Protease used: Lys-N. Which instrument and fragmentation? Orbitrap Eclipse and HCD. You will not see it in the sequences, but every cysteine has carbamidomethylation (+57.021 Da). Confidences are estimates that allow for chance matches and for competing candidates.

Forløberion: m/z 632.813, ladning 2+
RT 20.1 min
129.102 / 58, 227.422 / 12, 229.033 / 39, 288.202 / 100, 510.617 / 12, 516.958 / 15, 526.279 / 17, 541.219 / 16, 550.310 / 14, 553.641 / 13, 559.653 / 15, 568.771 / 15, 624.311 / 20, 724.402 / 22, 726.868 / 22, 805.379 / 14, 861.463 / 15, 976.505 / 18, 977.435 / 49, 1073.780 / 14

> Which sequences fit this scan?
  KCDHHIADLR 99%

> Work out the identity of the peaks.
y2 288.202, y6 724.402, y7 861.463, y8 976.505, y9^2 568.771, b4 541.219, b8 977.435, parent-17^2 624.311

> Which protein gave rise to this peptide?
Growth arrest-specific protein 7 (GAS7, O60861), residues 317 to 326.

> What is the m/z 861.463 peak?
m/z: 861.463 | Ion: y7 | Description: the last 7 residues (HHIADLR), charge 1+